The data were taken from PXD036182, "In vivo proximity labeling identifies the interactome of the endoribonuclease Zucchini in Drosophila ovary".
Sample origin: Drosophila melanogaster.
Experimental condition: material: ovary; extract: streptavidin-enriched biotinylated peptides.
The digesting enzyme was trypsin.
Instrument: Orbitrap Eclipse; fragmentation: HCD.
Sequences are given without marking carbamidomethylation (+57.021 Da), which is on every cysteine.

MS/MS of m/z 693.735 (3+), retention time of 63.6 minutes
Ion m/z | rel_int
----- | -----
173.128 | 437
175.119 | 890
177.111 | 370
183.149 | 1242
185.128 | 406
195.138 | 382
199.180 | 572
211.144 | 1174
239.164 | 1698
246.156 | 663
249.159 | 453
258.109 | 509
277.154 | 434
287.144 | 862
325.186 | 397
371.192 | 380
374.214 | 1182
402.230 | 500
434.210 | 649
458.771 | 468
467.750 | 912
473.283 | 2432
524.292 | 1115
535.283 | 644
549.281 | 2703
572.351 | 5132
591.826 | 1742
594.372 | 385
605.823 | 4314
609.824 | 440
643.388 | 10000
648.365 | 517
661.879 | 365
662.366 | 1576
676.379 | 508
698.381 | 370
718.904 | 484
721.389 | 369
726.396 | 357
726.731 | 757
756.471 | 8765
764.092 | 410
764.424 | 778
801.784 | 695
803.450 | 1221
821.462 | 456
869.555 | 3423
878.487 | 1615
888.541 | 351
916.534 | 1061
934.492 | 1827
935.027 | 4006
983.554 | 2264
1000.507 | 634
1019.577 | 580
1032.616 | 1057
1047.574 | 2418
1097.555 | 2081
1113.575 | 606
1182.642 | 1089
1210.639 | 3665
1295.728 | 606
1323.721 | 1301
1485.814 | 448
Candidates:
  LPLNRPPGAMYLLAVVQAR, high
Elemental formula: C95H159N27O23S | Theoretical neutral mass: 2078.1823 Da | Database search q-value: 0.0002 | Protein match: EG:8D8.1 protein (fs(1)N, O76904) | Position in protein: 2080-2098 | Taxon: Drosophila melanogaster | Measured neutral mass: 2078.183 Da | Residues the ladder does not order: P6-A9
Peak annotations: y1 at 175.12, a2 at 183.15, internal-LA at 185.13, b2 at 211.14, y2 at 246.16, internal-YL-CO at 249.16, internal-YL at 277.15, internal-PLN at 325.19, y3 at 374.21, b9++ at 458.77, y4 at 473.28, b10++ at 524.29, y5 at 572.35, b5 at 594.37, b11++ at 605.82, y6 at 643.39, b12++ at 662.37, b13++ at 718.90, y7 at 756.47, y15++ at 821.46, y8 at 869.56, y16++ at 878.49, a9 at 888.54, b9 at 916.53, y17++ at 935.03, y18++ at 983.55, a10 at 1019.58, y9 at 1032.62, b10 at 1047.57, a11 at 1182.64, b11 at 1210.64, a12 at 1295.73, b12 at 1323.72, y14 at 1485.81